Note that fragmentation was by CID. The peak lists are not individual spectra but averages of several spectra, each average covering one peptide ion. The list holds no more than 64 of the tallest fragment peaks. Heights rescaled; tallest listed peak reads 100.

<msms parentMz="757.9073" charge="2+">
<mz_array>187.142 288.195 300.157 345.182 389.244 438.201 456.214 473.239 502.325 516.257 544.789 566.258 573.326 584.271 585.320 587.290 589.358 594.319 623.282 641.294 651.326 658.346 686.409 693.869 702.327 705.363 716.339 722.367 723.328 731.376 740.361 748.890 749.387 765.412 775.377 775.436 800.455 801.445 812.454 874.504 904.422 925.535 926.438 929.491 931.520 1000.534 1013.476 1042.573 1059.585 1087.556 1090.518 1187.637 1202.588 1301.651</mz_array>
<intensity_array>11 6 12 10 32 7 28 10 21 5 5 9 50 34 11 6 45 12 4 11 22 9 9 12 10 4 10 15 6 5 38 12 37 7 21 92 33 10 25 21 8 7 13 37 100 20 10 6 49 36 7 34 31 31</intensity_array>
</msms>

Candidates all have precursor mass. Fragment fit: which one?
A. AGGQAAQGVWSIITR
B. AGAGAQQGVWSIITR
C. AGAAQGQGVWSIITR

AGAGAQQGVWSIITR, option B. In terms of matched b and y ions, the counts are 15 for A, 18 for B and 16 for C.

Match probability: 0.99
Fragment ions:
389.244 y3
438.201 b6-H2O
456.214 b6
502.325 y4
566.258 b7-H2O
584.271 b7
585.320 y10-H2O^2
589.358 y5
594.319 y10^2
623.282 b8-H2O
641.294 b8
658.346 y12^2
693.869 y13^2
722.367 y14^2
723.328 b9-NH3
740.361 b9
748.890 precursor-H2O^2
749.387 precursor-NH3^2
775.436 y6
874.504 y7
926.438 b10
931.520 y8
1013.476 b11
1042.573 y9-NH3
1059.585 y9
1187.637 y10